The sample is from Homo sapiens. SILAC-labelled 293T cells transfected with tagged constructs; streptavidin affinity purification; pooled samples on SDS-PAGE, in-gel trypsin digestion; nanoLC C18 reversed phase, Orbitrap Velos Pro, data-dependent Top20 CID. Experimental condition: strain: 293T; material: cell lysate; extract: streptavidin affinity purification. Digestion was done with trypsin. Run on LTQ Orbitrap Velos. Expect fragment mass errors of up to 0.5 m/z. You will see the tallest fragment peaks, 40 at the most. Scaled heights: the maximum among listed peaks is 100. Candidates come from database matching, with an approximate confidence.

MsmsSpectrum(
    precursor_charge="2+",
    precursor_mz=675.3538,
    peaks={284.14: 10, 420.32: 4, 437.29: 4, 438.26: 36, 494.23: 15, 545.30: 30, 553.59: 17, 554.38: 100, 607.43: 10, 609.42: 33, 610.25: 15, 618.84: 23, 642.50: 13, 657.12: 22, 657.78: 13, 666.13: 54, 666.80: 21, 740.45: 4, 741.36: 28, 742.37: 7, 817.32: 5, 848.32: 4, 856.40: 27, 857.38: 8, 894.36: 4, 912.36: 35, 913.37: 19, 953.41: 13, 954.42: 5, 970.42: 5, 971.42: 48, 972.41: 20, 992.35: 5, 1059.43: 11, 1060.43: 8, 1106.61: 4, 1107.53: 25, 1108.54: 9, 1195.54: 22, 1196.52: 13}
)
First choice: LEK(+8.01)DDSTDFK(+8.01)K(+8.01)
Conf.: confident, 99%
Modified residues: a heavy SILAC label on K3, a heavy SILAC label on K10 and a heavy SILAC label on K11
Elemental formula: C39[13C]18H92N8[15N]6O22
Calculated mass: 1348.6937 Da
Mass error: -0.5 ppm
Cleavages seen: 8 of 10
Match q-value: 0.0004
Protein match: Protein phosphatase 1 regulatory subunit 12A (PPP1R12A, O14974)
Protein's organism: Homo sapiens
Stretches of unproven order: S6-D8
Annotation: 420.32 = y3-H2O, 438.26 = y3, 494.23 = b4, 545.30 = y9-H2O++, 554.38 = y9++, 609.42 = b5, 610.25 = b5 M+1, 618.84 = y10++, 666.13 = p-H2O++, 741.36 = y6, 742.37 = y6 M+1, 856.40 = y7, 857.38 = y7 M+1, 894.36 = b8-H2O, 912.36 = b8, 913.37 = b8 M+1, 953.41 = y8-H2O, 971.42 = y8, 972.41 = y8 M+1, 1059.43 = b9, 1060.43 = b9 M+1, 1107.53 = y9, 1108.54 = y9 M+1, 1195.54 = b10, 1196.52 = b10 M+1